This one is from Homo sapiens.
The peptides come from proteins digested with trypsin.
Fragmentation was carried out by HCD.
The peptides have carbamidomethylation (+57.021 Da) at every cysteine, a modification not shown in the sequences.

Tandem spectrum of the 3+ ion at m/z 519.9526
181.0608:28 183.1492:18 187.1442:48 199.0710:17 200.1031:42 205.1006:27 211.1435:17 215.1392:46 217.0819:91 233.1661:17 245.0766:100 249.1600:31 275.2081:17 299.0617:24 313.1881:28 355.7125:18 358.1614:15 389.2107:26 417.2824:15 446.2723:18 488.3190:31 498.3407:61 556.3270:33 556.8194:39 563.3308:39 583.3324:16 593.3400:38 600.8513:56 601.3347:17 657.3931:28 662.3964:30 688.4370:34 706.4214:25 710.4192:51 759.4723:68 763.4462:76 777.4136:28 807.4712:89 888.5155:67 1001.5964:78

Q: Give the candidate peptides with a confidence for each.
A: DQ[Deamidated]IAQLEASLAAAKK, probability 99%

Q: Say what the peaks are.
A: y2+ +KK (275.2081); y4+ +AA (417.2824); y5+ +A (488.3190); y7+ +SL (688.4370); y8+ +A (759.4723); y9+ +E (888.5155); y10+ +L (1001.5964); y12++ +AQ (600.8513); y13++ +I (657.3931); b2+ +DQ[Deamidated] (245.0766); b3+ +I (358.1614); y11-H2O++ (556.3270); y11-NH3++ (556.8194); a2+ (217.0819); int AQ (200.1031); int IAQ (313.1881)

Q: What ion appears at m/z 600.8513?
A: The peak at m/z 600.8513 belongs to y12++, i.e. the last 12 residues (AQLEASLAAAKK), charge 2+.

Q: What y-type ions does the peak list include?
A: y2, y4, y5, y7, y8, y9, y10, y12 and y13.

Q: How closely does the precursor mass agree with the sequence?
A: Theory gives m/z 519.9543; the error is then -3.2 ppm.